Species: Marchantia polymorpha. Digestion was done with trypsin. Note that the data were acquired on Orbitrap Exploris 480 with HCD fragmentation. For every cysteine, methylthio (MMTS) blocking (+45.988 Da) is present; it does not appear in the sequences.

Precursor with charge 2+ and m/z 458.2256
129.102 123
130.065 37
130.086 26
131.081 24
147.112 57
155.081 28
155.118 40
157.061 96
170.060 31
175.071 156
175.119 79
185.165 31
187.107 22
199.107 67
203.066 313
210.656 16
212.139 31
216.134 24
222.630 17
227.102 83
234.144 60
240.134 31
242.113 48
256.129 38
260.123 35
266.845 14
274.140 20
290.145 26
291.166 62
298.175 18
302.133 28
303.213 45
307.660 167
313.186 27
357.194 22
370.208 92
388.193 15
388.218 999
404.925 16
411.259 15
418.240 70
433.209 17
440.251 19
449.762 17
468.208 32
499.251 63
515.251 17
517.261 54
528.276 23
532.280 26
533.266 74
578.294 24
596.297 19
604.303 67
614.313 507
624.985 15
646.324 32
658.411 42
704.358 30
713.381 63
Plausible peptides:
1. SDVPEPGSK: 99%
Calculated mass: 914.4345 Da
Bonds covered: 7 of 8
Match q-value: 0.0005
Neutral mass: 914.437 Da
Stretches of unproven order: S1-D2
Peak identities: 147.112 is y1; 234.144 is y2; 291.166 is y3; 388.218 is y4; 517.261 is y5; 614.313 is y6; 307.660 is y6^2; 713.381 is y7; 357.194 is y7^2; 203.066 is b2; 302.133 is b3; 129.102 is y1-H2O; 130.086 is y1-NH3; 216.134 is y2-H2O; 370.208 is y4-H2O; 499.251 is y5-H2O; 596.297 is y6-H2O; 175.071 is a2; 274.140 is a3; 155.081 is PG internal; 199.107 is PE-CO internal; 227.102 is PE internal; 242.113 is PGS internal; 468.208 is PEPGS internal